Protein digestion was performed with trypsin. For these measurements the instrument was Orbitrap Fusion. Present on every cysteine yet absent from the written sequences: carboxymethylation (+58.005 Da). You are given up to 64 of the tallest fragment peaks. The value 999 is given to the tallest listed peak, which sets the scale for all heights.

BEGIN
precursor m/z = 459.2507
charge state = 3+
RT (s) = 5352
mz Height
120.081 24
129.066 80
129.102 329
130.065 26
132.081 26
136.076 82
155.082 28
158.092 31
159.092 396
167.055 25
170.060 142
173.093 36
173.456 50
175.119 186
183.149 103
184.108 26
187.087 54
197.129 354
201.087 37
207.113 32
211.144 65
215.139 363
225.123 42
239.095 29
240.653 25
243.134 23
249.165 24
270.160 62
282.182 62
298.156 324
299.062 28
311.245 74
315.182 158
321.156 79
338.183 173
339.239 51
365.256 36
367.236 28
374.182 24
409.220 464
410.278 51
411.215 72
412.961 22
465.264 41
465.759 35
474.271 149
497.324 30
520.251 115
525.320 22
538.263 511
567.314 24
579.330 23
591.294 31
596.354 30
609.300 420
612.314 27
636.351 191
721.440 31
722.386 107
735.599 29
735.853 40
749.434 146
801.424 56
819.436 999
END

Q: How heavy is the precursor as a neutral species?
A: 1374.730 Da, the result of (m/z minus 1.00728) times 3.

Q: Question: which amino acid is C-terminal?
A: That is arginine (R).

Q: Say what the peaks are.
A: 175.12 y1 | 338.18 y2 | 409.22 y3 | 538.26 y4 | 609.30 y5 | 722.39 y6 | 819.44 y7 | 474.27 y8^2 | 567.31 y9^2 | 243.13 b2 | 158.09 y1-NH3 | 321.16 y2-NH3 | 520.25 y4-H2O | 591.29 y5-H2O | 801.42 y7-H2O | 465.26 y8-H2O^2 | 465.76 y8-NH3^2 | 225.12 b2-H2O | 636.35 b5-H2O | 749.43 b6-H2O | 215.14 a2 | 173.09 internal AE-CO | 183.15 internal PL-CO | 201.09 internal AE | 211.14 internal PL | 282.18 internal PLA | 315.18 internal WK | 339.24 internal KPL | 410.28 internal KPLA | 525.32 internal IWKP | 136.08 immonium Y | 159.09 immonium W

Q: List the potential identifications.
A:
1. EIWKPLAEAYR (prob. 99%)

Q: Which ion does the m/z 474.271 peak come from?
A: m/z 474.271 is labelled y8^2, which refers to the last 8 residues (KPLAEAYR), charge 2+.

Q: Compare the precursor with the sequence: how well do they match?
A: The calculated m/z is 459.2505, so the error is +0.5 ppm.

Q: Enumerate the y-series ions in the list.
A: y1, y2, y3, y4, y5, y6, y7, y8 and y9.

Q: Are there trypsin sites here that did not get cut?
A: There are none.